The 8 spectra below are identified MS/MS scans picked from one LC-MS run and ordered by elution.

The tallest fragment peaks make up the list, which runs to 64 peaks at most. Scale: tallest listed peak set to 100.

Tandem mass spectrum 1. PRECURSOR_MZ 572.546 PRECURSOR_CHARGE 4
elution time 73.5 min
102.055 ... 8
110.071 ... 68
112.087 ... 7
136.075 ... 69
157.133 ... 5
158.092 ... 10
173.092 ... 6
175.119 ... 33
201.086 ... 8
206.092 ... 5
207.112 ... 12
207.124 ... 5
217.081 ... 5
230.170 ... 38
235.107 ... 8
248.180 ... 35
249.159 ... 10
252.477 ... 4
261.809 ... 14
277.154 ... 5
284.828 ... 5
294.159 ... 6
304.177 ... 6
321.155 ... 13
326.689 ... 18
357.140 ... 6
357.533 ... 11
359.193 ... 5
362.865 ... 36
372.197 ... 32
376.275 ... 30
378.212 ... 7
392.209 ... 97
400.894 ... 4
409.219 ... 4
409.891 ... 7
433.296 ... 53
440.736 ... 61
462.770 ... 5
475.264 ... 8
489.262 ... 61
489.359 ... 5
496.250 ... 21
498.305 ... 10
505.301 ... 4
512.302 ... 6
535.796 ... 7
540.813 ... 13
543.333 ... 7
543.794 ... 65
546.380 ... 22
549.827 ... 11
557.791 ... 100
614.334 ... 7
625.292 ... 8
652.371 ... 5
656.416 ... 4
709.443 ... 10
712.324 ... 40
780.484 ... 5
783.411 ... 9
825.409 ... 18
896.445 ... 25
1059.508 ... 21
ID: (+229.16)-RHEMPPHIYAISESAYR at M+1
Confidence in the match: confident, 99%
Labelled peaks: 557.791: b_7(2+), 392.209: b_4(2+), 136.075: Imm-Y, 110.071: Imm-H, 489.262: b_6(2+), 440.736: b_5(2+), 712.324: y_6, 230.170: cleaved tag, 175.119: y_1, 372.197: b_7(3+), 896.445: y_8, 1059.508: y_9, 496.250: y_4, 326.689: b_3(2+), 825.409: y_7, 261.809: b_4(3+), 321.155: y_2-NH3, 207.112: YA-CO internal, 249.159: IY-CO internal, 158.092: y_1-NH3, 783.411: b_4, 102.055: Imm-E, 625.292: y_5, 235.107: YA internal, 614.334: b_8(2+), 409.891: b_8(3+), 112.087: Imm-R-NH3, 294.159: b_5(3+), 277.154: IY internal, 217.081: SE internal, 652.371: b_3, 409.219: y_3

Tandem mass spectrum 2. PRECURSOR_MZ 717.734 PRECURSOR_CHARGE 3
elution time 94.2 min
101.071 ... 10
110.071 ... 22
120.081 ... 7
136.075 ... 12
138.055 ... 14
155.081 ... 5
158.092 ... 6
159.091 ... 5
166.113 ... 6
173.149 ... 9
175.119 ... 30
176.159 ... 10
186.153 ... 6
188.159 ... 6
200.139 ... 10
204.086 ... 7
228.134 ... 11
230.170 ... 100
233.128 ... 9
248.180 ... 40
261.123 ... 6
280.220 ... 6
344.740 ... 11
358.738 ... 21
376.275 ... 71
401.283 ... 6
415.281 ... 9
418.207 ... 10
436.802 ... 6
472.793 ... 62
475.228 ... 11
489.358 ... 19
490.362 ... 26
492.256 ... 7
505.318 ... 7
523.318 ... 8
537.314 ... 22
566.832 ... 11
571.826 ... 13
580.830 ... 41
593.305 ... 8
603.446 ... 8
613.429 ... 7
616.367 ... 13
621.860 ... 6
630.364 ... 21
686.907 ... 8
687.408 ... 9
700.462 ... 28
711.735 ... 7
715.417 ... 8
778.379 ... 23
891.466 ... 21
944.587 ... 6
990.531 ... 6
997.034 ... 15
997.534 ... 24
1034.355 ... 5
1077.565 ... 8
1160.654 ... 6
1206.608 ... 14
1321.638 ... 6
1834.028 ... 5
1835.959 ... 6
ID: (+229.16)-K(+229.16)ELDESVLGQTGPYR at M+1
Confidence in the match: confident, 99%
Labelled peaks: 230.170: cleaved tag, 472.793: b_4(2+), 580.830: b_6(2+), 175.119: y_1, 778.379: y_7, 537.314: b_5(2+), 891.466: y_8, 630.364: b_7(2+), 358.738: b_2(2+), 1206.608: y_11, 571.826: b_6-H2O(2+), 136.075: Imm-Y, 475.228: y_4-NH3, 101.071: Imm-Q, 418.207: y_3-NH3, 415.281: b_3(2+), 687.408: b_8(2+) 13C, 233.128: PY-CO internal, 593.305: y_5, 686.907: b_8(2+), 715.417: b_9(2+), 1077.565: y_10, 492.256: y_4, 261.123: PY internal, 158.092: y_1-NH3, 944.587: b_4, 1321.638: y_12, 990.531: y_9, 1160.654: b_6, 155.081: GP internal

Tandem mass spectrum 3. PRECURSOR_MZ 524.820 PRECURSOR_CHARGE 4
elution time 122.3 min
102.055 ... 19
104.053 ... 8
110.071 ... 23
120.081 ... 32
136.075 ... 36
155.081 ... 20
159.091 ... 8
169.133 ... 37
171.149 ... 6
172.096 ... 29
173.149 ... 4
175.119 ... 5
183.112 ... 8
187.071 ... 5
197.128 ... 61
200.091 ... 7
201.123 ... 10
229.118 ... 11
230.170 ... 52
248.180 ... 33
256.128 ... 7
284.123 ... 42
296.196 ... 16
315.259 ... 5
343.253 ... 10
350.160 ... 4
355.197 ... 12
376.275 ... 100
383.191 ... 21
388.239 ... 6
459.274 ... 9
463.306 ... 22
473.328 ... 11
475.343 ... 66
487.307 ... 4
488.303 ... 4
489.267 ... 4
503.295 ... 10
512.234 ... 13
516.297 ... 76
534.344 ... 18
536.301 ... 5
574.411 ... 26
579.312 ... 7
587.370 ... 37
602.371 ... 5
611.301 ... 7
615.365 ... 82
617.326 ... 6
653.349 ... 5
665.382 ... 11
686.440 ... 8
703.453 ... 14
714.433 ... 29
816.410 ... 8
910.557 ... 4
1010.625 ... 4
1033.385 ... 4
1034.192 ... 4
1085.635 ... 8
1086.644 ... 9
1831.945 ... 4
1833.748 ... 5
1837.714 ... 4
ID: (+229.16)-GTAGVVPVVPGEVEVVK(+229.16) at M+2
Confidence in the match: confident, 99%
Labelled peaks: 376.275: y_1, 615.365: b_5, 516.297: b_4, 475.343: y_2, 230.170: cleaved tag, 284.123: PGE internal, 587.370: a_5, 714.433: b_6, 574.411: y_3, 383.191: VPGE internal, 102.055: Imm-E, 296.196: VVP internal, 703.453: y_4, 512.234: PGEVE internal, 459.274: b_3, 1086.644: y_8 13C, 1085.635: y_8, 686.440: a_6, 579.312: PVVPGE internal, 611.301: PGEVEV internal, 388.239: b_2, 488.303: a_4, 910.557: b_8

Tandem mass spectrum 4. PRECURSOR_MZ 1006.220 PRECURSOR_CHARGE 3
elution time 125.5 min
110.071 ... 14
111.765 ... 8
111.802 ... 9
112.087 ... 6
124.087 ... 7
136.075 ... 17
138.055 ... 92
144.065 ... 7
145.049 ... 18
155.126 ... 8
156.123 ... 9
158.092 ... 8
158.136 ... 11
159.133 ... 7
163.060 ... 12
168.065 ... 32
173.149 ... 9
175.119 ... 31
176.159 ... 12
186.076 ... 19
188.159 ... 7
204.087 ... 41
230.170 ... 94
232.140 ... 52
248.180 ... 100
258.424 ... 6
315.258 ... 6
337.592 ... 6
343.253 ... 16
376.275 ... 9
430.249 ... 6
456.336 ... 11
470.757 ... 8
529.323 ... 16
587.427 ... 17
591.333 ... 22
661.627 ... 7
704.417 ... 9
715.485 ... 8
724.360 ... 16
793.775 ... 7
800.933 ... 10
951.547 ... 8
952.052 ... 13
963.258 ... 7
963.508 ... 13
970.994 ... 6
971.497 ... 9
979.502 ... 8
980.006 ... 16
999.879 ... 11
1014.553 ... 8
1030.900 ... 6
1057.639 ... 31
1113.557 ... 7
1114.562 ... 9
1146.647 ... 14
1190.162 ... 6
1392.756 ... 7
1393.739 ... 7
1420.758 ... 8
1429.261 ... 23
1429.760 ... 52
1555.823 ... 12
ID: (+229.16)-K(+229.16)QVQDQTEK(+229.16)ELFESYIEGR at M+2
Confidence in the match: fairly confident, 90%
Labelled peaks: 230.170: cleaved tag, 232.140: y_2, 1057.639: b_5, 175.119: y_1, 136.075: Imm-Y, 587.427: b_1, 980.006: y_14(2+) 13C, 724.360: y_6, 529.323: b_5(2+), 952.052: b_10(2+) 13C, 999.879: p-NH3(3+), 971.497: y_14-NH3(2+) 13C, 1114.562: y_9 13C, 979.502: y_14(2+), 715.485: b_2, 158.092: y_1-NH3, 1420.758: b_18(2+), 951.547: b_10(2+), 1113.557: y_9, 970.994: y_14-NH3(2+), 112.087: Imm-R-NH3

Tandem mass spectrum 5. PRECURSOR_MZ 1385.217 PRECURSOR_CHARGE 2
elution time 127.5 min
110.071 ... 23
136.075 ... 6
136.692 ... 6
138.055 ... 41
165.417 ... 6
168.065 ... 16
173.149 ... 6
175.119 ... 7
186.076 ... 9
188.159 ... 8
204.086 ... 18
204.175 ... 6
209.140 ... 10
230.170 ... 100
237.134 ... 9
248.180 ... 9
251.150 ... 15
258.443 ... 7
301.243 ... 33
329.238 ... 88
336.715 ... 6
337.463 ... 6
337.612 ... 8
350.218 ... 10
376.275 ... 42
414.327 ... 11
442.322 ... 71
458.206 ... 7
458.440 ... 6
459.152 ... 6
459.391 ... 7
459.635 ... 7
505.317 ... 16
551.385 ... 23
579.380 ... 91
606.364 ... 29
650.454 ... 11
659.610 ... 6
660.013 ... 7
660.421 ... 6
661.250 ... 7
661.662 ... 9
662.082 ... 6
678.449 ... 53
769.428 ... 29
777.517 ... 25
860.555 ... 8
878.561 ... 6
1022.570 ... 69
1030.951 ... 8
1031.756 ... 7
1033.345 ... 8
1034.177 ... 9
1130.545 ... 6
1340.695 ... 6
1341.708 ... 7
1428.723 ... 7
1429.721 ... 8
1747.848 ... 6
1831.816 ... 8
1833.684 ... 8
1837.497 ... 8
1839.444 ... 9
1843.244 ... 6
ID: (+229.16)-VIHVVTSEMDNYEPGVYTEK(+229.16) at M+1
Confidence in the match: confident, 98%
Labelled peaks: 230.170: cleaved tag, 579.380: b_3, 329.238: b_1, 442.322: b_2, 1022.570: y_7, 678.449: b_4, 376.275: y_1, 301.243: a_1, 769.428: y_4, 606.364: y_3, 777.517: b_5, 551.385: a_3, 110.071: Imm-H, 505.317: y_2, 251.150: IH internal, 414.327: a_2, 650.454: a_4, 350.218: IHV internal, 209.140: HV-CO internal, 237.134: HV internal, 860.555: b_6-H2O, 1429.721: y_10 13C, 1428.723: y_10, 1341.708: b_10 13C, 1340.695: b_10, 136.075: Imm-Y, 878.561: b_6

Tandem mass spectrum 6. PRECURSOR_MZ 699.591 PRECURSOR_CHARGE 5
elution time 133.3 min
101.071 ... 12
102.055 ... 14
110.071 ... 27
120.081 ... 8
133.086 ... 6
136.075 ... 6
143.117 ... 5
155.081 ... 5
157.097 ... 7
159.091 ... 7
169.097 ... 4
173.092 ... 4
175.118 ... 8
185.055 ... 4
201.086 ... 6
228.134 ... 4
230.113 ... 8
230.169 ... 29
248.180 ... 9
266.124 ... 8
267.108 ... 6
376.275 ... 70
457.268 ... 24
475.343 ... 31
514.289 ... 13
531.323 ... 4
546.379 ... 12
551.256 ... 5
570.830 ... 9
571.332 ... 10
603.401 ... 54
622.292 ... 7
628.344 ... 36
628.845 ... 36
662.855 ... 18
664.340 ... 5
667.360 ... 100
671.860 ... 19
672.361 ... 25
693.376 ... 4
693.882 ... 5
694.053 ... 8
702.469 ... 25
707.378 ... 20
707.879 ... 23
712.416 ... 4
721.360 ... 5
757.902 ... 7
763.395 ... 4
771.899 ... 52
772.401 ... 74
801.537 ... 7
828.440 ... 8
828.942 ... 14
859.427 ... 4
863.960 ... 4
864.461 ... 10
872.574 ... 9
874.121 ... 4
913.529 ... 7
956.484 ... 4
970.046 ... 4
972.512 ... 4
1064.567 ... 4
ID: (+229.16)-RLEVADGGLDSAELATQLGVEHQAVVGAVK(+229.16) at M+3
Confidence in the match: confident, 98%
Labelled peaks: 772.401: b_13(2+) 13C, 376.275: y_1, 603.401: y_4, 771.899: b_13(2+), 628.845: b_10(2+) 13C, 628.344: b_10(2+), 475.343: y_2, 230.169: cleaved tag, 110.071: Imm-H, 702.469: y_5, 672.361: b_11(2+) 13C, 457.268: b_6(2+), 707.879: b_12(2+) 13C, 707.378: b_12(2+), 671.860: b_11(2+), 662.855: b_11-H2O(2+), 828.942: b_14(2+) 13C, 102.055: Imm-E, 514.289: b_8(2+), 546.379: y_3, 101.071: Imm-Q, 571.332: b_9(2+) 13C, 864.461: b_15(2+) 13C, 570.830: b_9(2+), 872.574: y_7, 230.113: TQ internal, 828.440: b_14(2+), 266.124: HQ internal, 913.529: b_6, 157.097: GV internal, 801.537: y_6, 201.086: AE internal, 267.108: EH internal, 155.081: AT-H2O internal, 173.092: AT internal, 228.134: GGL internal, 863.960: b_15(2+)

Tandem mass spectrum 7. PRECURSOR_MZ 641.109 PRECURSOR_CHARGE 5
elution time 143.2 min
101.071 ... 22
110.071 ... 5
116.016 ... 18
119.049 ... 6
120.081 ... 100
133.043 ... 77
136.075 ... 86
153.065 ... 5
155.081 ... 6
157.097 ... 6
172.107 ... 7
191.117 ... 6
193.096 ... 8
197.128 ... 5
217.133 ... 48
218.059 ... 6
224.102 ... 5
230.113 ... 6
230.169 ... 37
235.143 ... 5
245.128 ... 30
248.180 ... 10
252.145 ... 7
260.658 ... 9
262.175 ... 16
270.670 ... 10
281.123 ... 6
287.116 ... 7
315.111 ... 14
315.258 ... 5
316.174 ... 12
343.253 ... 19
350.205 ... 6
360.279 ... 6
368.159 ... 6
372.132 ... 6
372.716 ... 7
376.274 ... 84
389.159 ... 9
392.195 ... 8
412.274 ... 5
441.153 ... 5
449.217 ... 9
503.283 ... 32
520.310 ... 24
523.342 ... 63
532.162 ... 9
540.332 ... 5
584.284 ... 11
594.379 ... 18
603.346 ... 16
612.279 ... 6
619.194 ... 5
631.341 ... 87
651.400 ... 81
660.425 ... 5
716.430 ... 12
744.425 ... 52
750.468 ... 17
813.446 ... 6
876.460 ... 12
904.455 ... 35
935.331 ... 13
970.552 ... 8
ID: (+229.16)-LC(+57.02)QLC(+57.02)PGC(+57.02)GC(+57.02)SSTQPFFGYVGAFK(+229.16) at M+2
Confidence in the match: fairly confident, 85%
Labelled peaks: 120.081: Imm-F, 631.341: b_3, 136.075: Imm-Y, 376.274: y_1, 651.400: y_4, 133.043: Imm-C(cam), 523.342: y_2, 744.425: b_4, 217.133: PF-CO internal, 230.169: cleaved tag, 904.455: b_5, 503.283: b_2, 245.128: PF internal, 101.071: Imm-Q, 343.253: b_1, 594.379: y_3, 750.468: y_5, 603.346: a_3, 262.175: y_2(2+), 315.111: C(+57.02)PG internal, 716.430: a_4, 876.460: a_5, 532.162: PGC(+57.02)GC(+57.02) internal, 449.217: PFFG internal, 970.552: y_7, 392.195: PFF internal, 218.059: GC(+57.02) internal, 372.132: PGC(+57.02)G internal, 155.081: PG internal, 612.279: PFFGY internal, 157.097: VG internal, 230.113: TQ internal, 368.159: FGY internal, 315.258: a_1, 619.194: PGC(+57.02)GC(+57.02)S internal

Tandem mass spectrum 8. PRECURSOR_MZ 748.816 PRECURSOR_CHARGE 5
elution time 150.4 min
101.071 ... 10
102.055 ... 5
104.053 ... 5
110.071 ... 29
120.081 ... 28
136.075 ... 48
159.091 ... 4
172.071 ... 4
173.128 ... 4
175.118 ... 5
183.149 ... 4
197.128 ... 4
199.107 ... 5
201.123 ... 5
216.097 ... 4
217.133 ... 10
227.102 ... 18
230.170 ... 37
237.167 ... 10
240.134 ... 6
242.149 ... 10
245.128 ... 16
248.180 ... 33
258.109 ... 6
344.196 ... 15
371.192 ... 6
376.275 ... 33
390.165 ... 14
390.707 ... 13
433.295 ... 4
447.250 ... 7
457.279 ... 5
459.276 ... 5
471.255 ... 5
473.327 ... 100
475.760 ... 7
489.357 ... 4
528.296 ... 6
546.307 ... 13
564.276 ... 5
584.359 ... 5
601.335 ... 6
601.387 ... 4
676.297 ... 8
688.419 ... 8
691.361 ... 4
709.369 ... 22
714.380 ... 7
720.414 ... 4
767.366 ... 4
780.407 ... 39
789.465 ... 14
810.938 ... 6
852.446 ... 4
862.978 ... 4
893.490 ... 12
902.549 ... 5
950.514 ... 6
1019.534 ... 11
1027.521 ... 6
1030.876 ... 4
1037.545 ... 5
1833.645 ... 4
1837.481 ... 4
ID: (+229.16)-SAASYALGSISVGNLPEYLPFVLQEITSQPK(+229.16) at M+2
Confidence in the match: fairly confident, 90%
Labelled peaks: 473.327: y_2, 136.075: Imm-Y, 780.407: b_6, 230.170: cleaved tag, 376.275: y_1, 120.081: Imm-F, 709.369: b_5, 227.102: PE internal, 245.128: PF internal, 344.196: PFV internal, 789.465: y_5, 390.165: PEY internal, 546.307: b_4, 893.490: b_7, 1019.534: b_9-H2O, 101.071: Imm-Q, 217.133: PF-CO internal, 242.149: LQ internal, 237.167: y_2(2+), 688.419: y_4, 714.380: PFVLQE internal, 371.192: LQE internal, 528.296: b_4-H2O, 258.109: QE internal, 950.514: b_8, 1037.545: b_9, 902.549: y_6, 102.055: Imm-E, 584.359: y_3-NH3, 199.107: PE-CO internal, 459.276: b_3, 457.279: LPFV internal, 201.123: SI internal, 216.097: SQ internal, 172.071: GN internal, 691.361: b_5-H2O, 601.387: y_3, 173.128: SI-CO internal

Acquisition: The sample is from Mus musculus. Proteolytic enzyme: trypsin. Fragmentation by HCD; spectra measured on Q Exactive.